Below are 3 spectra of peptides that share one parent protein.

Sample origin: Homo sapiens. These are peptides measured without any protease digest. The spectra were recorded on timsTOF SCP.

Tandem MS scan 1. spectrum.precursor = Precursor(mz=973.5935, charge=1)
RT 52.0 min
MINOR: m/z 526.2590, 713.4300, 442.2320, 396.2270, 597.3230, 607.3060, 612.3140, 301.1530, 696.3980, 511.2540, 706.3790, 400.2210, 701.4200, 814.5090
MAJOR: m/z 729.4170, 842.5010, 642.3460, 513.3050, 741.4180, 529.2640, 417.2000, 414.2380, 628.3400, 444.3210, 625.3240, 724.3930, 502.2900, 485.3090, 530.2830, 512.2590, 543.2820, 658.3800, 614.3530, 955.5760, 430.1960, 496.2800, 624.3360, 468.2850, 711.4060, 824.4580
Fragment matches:
* 417.20 = b4
* 444.32 = y4
* 502.29 = a5
* 530.28 = b5
* 658.38 = b6
* 701.42 = a7
* 711.41 = b7-H2O
* 729.42 = b7
* 814.51 = a8
* 842.50 = b8
Possible identities:
#1 TLSDIKALI, 0.99

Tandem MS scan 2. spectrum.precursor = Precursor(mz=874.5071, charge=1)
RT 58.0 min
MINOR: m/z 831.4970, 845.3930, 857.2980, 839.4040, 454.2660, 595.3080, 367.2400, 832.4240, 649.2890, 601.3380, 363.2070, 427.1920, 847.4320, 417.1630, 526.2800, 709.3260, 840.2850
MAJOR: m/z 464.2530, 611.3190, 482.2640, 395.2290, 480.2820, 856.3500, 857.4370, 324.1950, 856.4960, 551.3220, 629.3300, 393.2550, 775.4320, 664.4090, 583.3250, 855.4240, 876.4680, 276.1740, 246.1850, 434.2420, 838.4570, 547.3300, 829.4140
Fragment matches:
* 246.19 = y2
* 276.17 = int FK
* 324.20 = b3
* 363.21 = int SFK
* 367.24 = a4
* 393.26 = y3
* 395.23 = b4
* 434.24 = int ASFK
* 454.27 = a5
* 464.25 = b5-H2O
* 480.28 = y4
* 482.26 = b5
* 551.32 = y5
* 601.34 = a6
* 611.32 = b6-H2O
* 629.33 = b6
* 664.41 = y6
* 856.50 = prec-H2O
Possible identities:
#1 [Gln->pyro-Glu]-QVIASFKV, 0.99

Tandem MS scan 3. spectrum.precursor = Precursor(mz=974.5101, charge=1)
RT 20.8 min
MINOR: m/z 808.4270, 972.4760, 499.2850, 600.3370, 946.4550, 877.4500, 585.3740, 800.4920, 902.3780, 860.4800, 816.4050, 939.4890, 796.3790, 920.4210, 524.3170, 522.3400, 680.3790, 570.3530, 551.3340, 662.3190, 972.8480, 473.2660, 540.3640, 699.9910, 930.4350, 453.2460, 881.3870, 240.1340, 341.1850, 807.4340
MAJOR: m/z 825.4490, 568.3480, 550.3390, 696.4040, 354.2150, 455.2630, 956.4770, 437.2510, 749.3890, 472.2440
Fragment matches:
* 354.22 = b3
* 437.25 = b4-H2O
* 455.26 = b4
* 472.24 = int TIQE
* 550.34 = b5-H2O
* 551.33 = b5-H2O iso1
* 568.35 = b5
* 696.40 = b6
* 749.39 = y6
* 807.43 = b7-H2O
* 808.43 = b7-NH3
* 825.45 = b7
* 877.45 = y7
Possible identities:
#1 PQKTIQEM, 0.99

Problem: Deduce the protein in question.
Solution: Alpha-actinin-4 (ACTN4, O43707).

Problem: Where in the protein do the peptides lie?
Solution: PQKTIQEM (321-328), TLSDIKALI (445-453), QVIASFKV (847-854).

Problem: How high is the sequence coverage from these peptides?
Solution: Of the 911 residues in the protein, the peptides cover 25, or 3%.